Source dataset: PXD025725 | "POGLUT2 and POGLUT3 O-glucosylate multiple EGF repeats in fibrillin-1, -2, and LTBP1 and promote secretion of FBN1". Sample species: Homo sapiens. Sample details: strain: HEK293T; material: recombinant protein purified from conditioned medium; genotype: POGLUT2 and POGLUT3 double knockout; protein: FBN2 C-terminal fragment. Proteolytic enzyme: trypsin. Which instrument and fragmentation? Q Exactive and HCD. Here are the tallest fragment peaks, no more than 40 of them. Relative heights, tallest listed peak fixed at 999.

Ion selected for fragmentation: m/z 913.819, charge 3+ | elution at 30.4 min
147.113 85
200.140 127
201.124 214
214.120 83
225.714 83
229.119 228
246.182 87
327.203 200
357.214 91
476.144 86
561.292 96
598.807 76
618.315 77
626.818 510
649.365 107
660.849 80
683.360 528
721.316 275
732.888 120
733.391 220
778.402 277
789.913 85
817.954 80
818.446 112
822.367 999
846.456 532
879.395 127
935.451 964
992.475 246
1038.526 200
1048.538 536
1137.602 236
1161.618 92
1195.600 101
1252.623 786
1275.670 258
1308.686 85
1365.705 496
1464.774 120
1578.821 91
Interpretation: DLLLH[Carbamidomethyl]EPYVDLVNLLLTC[Carbamidomethyl]GEEVK
Confidence: 70%
Interpreted peaks:
y7+	822.367
y8+	935.451
b10+	1252.623
y9+	1048.538
b14++	846.456
b11++	683.360
b10++	626.818
b11+	1365.705
b6+	778.402
y6+	721.316
y11+	1275.670
b9+	1137.602
b2+	229.119
a2+	201.124
internal LVN	327.203
b8+	1038.526
b12++	732.888
b12+	1464.774
b5+	649.365
y5+	561.292
y10+	1161.618
y3-H2O+	357.214
b13+	1578.821
y2+	246.182
internal C[Carbamidomethyl]GEE	476.144
y1+	147.113
b13++	789.913
internal VN	214.120